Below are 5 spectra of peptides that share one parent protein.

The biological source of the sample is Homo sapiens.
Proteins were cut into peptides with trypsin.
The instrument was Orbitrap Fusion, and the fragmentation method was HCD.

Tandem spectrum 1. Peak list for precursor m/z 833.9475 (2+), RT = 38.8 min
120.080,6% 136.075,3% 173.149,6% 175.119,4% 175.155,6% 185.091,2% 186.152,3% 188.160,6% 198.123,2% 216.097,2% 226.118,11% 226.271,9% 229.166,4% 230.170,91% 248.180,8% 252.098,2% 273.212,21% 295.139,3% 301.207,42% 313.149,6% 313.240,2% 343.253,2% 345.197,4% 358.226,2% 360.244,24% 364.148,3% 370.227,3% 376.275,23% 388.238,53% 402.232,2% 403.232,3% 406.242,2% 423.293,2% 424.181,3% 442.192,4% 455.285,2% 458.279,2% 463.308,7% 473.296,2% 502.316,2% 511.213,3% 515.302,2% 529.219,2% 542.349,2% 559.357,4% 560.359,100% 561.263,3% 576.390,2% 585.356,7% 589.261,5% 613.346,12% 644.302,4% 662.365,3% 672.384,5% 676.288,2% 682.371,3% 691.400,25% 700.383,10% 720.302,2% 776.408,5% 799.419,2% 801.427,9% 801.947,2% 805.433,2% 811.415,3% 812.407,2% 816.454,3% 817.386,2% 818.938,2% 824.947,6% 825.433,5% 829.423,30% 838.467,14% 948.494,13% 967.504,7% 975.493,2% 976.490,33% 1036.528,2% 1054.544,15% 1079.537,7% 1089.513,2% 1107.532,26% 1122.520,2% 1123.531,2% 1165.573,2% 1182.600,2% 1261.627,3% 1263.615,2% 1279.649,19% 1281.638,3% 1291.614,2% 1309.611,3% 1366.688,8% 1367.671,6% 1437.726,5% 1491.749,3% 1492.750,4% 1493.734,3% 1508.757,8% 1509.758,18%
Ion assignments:
* 376.275 = y1 +K(tmt)
* 463.308 = y2 +S
* 560.359 = y3 +P
* 691.400 = y4 +M
* 838.467 = y5 +F
* 967.504 = y6 +E
* 1054.544 = y7 +S
* 1182.600 = y8 +Q
* 1279.649 = y9 +P
* 1366.688 = y10 +S
* 301.207 = b1 +(tmt)-A
* 388.238 = b2 +S
* 613.346 = b4 +PQ
* 700.383 = b5 +S
* 829.423 = b6 +E
* 976.490 = b7 +F
* 1107.532 = b8 +M
* 1291.614 = b10 +PS
* 542.349 = y3-H2O
* 1036.528 = y7-H2O
* 1165.573 = y8-NH3
* 370.227 = b2-H2O
* 682.371 = b5-H2O
* 811.415 = b6-H2O
* 1089.513 = b8-H2O
* 273.212 = a1
* 360.244 = a2
* 585.356 = a4
* 672.384 = a5
* 801.427 = a6
* 948.494 = a7
* 1079.537 = a8
* 1263.615 = a10
* 824.947 = precursor-H2O 2+
* 825.433 = precursor-NH3 2+
* 185.091 = int. SP
* 198.123 = int. PQ-CO
* 216.097 = int. QS
* 226.118 = int. PQ
* 295.139 = int. SPQ-H2O
* 313.149 = int. SPQ
* 364.148 = int. SEF
* 442.192 = int. PQSE
* 589.261 = int. PQSEF
* 720.302 = int. PQSEFM
* 120.080 = immonium F
* 230.170 = whole tag
Likeliest peptide: (tmt)-ASPQSEFMPSK(tmt)
Conf.: 0.99

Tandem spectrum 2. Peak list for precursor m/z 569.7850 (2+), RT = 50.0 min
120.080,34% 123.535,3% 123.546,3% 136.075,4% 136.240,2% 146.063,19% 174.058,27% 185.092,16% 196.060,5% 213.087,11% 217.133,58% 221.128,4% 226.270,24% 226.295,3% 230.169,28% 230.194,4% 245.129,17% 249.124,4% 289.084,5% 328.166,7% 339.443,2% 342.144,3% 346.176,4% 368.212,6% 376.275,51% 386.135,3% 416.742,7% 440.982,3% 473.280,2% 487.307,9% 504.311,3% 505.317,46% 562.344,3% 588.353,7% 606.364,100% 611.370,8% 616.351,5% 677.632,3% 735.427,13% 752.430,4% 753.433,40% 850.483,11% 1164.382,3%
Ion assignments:
* 376.275 = y1 +K(tmt)
* 505.317 = y2 +E
* 606.364 = y3 +T
* 753.433 = y4 +F
* 850.483 = y5 +P
* 174.058 = b1 +(ac)-M
* 289.084 = b2 +D
* 386.135 = b3 +P
* 487.307 = y2-H2O
* 588.353 = y3-H2O
* 735.427 = y4-H2O
* 368.212 = y4-H2O 2+
* 416.742 = y5-H2O 2+
* 146.063 = a1
* 185.092 = int. DP-CO
* 213.087 = int. DP
* 217.133 = int. PF-CO
* 221.128 = int. FT-CO
* 245.129 = int. PF
* 249.124 = int. FT
* 328.166 = int. PFT-H2O
* 346.176 = int. PFT
* 120.080 = immonium F
* 230.169 = whole tag
Likeliest peptide: (ac)-MDPFTEK(tmt)
Conf.: 0.99

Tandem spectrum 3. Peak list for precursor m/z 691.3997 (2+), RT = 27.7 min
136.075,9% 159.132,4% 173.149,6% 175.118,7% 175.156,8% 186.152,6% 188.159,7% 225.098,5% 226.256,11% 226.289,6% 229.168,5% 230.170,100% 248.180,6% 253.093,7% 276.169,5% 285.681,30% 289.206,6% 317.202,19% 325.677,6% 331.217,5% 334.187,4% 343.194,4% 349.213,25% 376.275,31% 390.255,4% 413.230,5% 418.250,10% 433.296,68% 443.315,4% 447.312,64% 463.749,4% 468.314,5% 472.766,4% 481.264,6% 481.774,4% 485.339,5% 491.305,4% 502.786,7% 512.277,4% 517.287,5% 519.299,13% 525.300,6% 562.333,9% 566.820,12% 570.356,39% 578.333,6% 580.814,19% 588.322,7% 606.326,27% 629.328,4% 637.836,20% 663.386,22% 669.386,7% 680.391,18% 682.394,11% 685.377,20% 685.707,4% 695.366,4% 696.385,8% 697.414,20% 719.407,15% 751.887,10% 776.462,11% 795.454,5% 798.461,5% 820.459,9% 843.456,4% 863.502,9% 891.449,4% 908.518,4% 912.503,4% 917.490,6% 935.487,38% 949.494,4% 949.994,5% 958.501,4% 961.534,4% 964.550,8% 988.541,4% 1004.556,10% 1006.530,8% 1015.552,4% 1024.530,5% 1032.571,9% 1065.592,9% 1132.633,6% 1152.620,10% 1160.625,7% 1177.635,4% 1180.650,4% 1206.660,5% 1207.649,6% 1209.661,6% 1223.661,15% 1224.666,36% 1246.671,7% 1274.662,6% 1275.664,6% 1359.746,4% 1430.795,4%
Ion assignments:
* 376.275 = y1 +K(tmt)
* 447.312 = y2 +A
* 562.333 = y3 +D
* 663.386 = y4 +T
* 776.462 = y5 +I
* 863.502 = y6 +S
* 964.550 = y7 +T
* 1065.592 = y8 +T
* 317.202 = b1 +(tmt)-S
* 418.250 = b2 +T
* 519.299 = b3 +T
* 606.326 = b4 +S
* 719.407 = b5 +I
* 820.459 = b6 +T
* 935.487 = b7 +D
* 1006.530 = b8 +A
* 588.322 = b4-H2O
* 289.206 = a1
* 390.255 = a2
* 491.305 = a3
* 578.333 = a4
* 682.394 = precursor-H2O 2+
* 230.170 = whole tag
Likeliest peptide: (tmt)-STTSITDAK(tmt)
Conf.: 0.99

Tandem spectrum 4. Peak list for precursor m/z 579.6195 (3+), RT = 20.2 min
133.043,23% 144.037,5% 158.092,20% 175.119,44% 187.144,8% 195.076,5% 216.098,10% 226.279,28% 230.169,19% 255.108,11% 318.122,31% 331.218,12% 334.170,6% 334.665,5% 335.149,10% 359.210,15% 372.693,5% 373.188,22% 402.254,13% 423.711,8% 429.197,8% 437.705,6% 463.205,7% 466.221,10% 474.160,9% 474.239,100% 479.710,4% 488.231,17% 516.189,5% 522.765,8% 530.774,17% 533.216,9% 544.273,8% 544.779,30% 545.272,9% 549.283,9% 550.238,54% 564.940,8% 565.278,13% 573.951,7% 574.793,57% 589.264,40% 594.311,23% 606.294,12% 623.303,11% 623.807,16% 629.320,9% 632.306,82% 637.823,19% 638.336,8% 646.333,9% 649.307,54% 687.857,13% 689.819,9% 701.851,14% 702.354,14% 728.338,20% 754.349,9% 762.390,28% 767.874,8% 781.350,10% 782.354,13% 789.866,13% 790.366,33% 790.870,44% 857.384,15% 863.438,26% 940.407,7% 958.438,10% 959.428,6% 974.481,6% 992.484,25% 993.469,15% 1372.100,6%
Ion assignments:
* 175.119 = y1 +R
* 335.149 = y2 +C(cam)
* 463.205 = y3 +Q
* 550.238 = y4 +S
* 649.307 = y5 +V
* 762.390 = y6 +L
* 863.438 = y7 +T
* 992.484 = y8 +E
* 574.793 = y9 2+ +R
* 632.306 = y10 2+ +D
* 689.819 = y11 2+ +D
* 359.210 = b1 +(tmt)-E
* 474.239 = b2 +D
* 589.264 = b3 +D
* 373.188 = b4 2+ +R
* 437.705 = b5 2+ +E
* 488.231 = b6 2+ +T
* 544.779 = b7 2+ +L
* 594.311 = b8 2+ +V
* 637.823 = b9 2+ +S
* 701.851 = b10 2+ +Q
* 158.092 = y1-NH3
* 318.122 = y2-NH3
* 533.216 = y4-NH3
* 372.693 = y6-H2O 2+
* 423.711 = y7-NH3 2+
* 623.303 = y10-H2O 2+
* 728.338 = b4-NH3
* 857.384 = b5-NH3
* 429.197 = b5-NH3 2+
* 331.218 = a1
* 216.098 = int. SQ
* 133.043 = immonium C(cam)
* 230.169 = whole tag
* 623.807 = y10-H2O 2+ 13C
* 702.354 = b10 2+ 13C
Likeliest peptide: (tmt)-EDDRETLVSQC(cam)R
Conf.: 0.99

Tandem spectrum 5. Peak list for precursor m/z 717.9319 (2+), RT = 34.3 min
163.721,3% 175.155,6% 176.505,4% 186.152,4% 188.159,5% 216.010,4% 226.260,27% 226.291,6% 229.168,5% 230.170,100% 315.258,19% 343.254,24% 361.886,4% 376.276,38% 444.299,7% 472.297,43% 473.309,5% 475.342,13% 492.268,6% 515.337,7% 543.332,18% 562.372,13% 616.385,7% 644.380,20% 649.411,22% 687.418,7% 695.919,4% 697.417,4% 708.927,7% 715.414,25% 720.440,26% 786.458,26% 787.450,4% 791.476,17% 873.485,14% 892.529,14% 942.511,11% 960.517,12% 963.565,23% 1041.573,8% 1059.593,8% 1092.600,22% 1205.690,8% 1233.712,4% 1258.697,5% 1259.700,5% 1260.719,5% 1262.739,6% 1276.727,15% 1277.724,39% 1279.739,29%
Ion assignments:
* 376.276 = y1 +K(tmt)
* 475.342 = y2 +V
* 562.372 = y3 +S
* 649.411 = y4 +S
* 720.440 = y5 +A
* 791.476 = y6 +A
* 892.529 = y7 +T
* 963.565 = y8 +A
* 1092.600 = y9 +E
* 343.254 = b1 +(tmt)-L
* 472.297 = b2 +E
* 543.332 = b3 +A
* 644.380 = b4 +T
* 715.414 = b5 +A
* 786.458 = b6 +A
* 873.485 = b7 +S
* 960.517 = b8 +S
* 1059.593 = b9 +V
* 697.417 = b5-H2O
* 942.511 = b8-H2O
* 1041.573 = b9-H2O
* 315.258 = a1
* 444.299 = a2
* 515.337 = a3
* 616.385 = a4
* 687.418 = a5
* 708.927 = precursor-H2O 2+
* 230.170 = whole tag
Likeliest peptide: (tmt)-LEATAASSVK(tmt)
Conf.: 0.99

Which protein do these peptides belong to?
Anillin (ANLN, Q9NQW6).

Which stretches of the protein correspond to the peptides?
MDPFTEK (1-7), LEATAASSVK (134-143), STTSITDAK (299-307), ASPQSEFMPSK (791-801), EDDRETLVSQCR (1066-1077).

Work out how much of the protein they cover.
They cover 4% of the protein, 49 of its 1124 residues.